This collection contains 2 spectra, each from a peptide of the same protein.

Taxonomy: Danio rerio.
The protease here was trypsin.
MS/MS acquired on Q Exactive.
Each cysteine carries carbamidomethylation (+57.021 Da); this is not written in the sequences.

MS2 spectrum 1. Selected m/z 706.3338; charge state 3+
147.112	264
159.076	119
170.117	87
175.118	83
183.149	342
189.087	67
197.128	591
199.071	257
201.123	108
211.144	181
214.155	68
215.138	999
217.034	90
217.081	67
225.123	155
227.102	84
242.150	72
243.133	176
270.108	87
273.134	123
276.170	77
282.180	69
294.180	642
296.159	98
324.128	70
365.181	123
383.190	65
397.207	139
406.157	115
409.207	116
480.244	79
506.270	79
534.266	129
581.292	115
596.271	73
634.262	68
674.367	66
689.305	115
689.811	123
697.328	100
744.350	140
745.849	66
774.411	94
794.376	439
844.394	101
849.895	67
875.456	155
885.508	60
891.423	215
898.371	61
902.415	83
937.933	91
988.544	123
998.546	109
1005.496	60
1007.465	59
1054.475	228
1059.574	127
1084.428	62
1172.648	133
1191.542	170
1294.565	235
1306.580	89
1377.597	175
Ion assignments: 147.112 -> y1 +K, 294.180 -> y2 +F, 409.207 -> y3 +D, 480.244 -> y4 +A, 581.292 -> y5 +T, 744.350 -> y6 +Y, 891.423 -> y7 +F, 1054.475 -> y8 +Y, 1191.542 -> y9 +H, 596.271 -> y9(2+), 1306.580 -> y10 +D, 1377.597 -> y11 +A, 689.305 -> y11(2+), 745.849 -> y12(2+) +I, 794.376 -> y13(2+) +P, 902.415 -> y15(2+) +SE, 937.933 -> y16(2+) +A, 243.133 -> b2 +EI, 276.170 -> y2-H2O, 849.895 -> y14-H2O(2+), 225.123 -> b2-H2O, 296.159 -> b3-H2O, 383.190 -> b4-H2O, 215.138 -> a2, 159.076 -> internal AS, 183.149 -> internal PI-CO, 189.087 -> internal SE-CO, 199.071 -> internal SE-H2O, 211.144 -> internal PI, 217.081 -> internal SE, 227.102 -> internal EP, 282.180 -> internal PIA, 324.128 -> internal ADH, 397.207 -> internal PIAD, 534.266 -> internal PIADH, 697.328 -> internal PIADHY, 689.811 -> y11(2+) 13C
Candidate: EIASEPIADHYFYTADFK
Confidence in the match: secure
Other candidates: n/a

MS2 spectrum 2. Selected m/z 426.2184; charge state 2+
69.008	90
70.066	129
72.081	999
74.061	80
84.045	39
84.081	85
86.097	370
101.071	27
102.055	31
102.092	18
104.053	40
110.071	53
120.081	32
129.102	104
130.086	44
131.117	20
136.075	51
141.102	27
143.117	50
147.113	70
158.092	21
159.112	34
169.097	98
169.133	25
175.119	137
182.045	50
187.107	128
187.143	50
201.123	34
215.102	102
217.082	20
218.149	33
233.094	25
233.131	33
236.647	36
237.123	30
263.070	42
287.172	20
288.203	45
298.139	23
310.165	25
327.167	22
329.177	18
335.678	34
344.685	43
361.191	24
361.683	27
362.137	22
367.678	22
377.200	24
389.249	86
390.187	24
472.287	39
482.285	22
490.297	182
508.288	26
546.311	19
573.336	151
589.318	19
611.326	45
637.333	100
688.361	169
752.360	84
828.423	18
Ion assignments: 175.119 -> y1 +R, 288.203 -> y2 +L, 389.249 -> y3 +T, 490.297 -> y4 +T, 637.333 -> y5 +M[Oxidation], 752.360 -> y6 +D, 215.102 -> b2 +VD, 362.137 -> b3 +M[Oxidation], 158.092 -> y1-NH3, 472.287 -> y4-H2O, 236.647 -> y4-H2O(2+), 573.336 -> y5-CH4SO, 310.165 -> y5-H2O(2+), 688.361 -> y6-CH4SO, 367.678 -> y6-H2O(2+), 298.139 -> b3-CH4SO, 187.107 -> a2, 263.070 -> internal DM[Oxidation], 72.081 -> imm V, 74.061 -> imm T, 86.097 -> imm L/I, 104.053 -> imm M
Candidate: VDM[Oxidation]TTLR
Confidence in the match: secure
Other candidates: n/a

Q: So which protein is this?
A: Matrilin-1 (matn1, A5WWJ4).

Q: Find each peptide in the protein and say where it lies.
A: VDMTTLR (179-185), EIASEPIADHYFYTADFK (414-431).

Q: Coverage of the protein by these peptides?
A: 5% (25 of 489 residues).